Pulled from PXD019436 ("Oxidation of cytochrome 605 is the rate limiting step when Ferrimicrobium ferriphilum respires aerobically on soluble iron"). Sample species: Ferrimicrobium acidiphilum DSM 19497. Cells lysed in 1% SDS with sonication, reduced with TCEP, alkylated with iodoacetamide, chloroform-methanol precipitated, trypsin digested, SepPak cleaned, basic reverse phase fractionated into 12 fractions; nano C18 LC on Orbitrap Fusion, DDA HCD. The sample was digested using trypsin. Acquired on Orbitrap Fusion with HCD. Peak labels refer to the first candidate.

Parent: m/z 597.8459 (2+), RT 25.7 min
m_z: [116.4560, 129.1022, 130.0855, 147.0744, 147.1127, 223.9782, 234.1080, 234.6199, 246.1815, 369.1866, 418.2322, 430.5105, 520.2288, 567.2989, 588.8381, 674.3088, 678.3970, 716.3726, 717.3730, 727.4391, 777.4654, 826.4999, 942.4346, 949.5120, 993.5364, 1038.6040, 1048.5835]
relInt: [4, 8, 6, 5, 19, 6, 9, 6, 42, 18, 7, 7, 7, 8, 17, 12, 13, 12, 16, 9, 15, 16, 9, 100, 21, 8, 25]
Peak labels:
- 129.10: y1-H2O
- 130.09: y1-NH3
- 147.11: y1
- 246.18: y2
- 369.19: b3
- 418.23: y4
- 588.84: prec-H2O 2+
- 678.40: b6
- 727.44: y7
- 777.47: b7
- 826.50: y8
- 949.51: b9
- 1048.58: b10
Matches:
1) RPDVPIVGDVK, probability 0.99
Error: +0.4 ppm
Explained intensity: 69%
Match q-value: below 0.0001
From protein: Acetolactate synthase (ilvB1, A0A0D8FW45)
Residues: 311-321
Order not shown by the fragments: R1-D3, P5-I6, G8-D9